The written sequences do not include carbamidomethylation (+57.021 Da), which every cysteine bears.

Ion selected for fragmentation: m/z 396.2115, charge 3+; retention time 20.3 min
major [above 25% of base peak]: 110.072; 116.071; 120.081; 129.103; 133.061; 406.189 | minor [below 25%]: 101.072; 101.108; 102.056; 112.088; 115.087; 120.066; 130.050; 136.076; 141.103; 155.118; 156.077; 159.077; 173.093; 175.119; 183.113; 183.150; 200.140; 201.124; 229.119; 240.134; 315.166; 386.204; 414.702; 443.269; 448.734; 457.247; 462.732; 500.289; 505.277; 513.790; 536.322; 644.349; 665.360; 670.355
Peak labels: 133.061 y1 +N; 200.140 b2 +KA; 315.166 b3 +D; 386.204 b4 +A; 414.702 b8++; 229.119 y2-NH3; 670.355 y6-NH3; 183.113 b2-NH3; 406.189 b8-NH3++; 462.732 b9-NH3++; 101.108 a1; 112.088 immonium R-NH3
First choice: KADANGDRLLN (99%)
Mods: none | Molecular formula: C48H83N17O18 | Precursor mass error: +2.1 ppm | Explained intensity: 31% | Precursor neutral mass: 1185.613 Da | Order not fixed by the main ion series: K1-A2, N5-R8

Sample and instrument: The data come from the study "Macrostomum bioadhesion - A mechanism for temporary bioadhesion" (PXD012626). The sample was prepared from Macrostomum lignano. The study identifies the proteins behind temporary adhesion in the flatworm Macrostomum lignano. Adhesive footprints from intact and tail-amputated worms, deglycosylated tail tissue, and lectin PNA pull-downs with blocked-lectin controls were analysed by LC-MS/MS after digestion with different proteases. The protease here was Lys-N. Peptides were fragmented with HCD and the spectra were recorded on Q Exactive.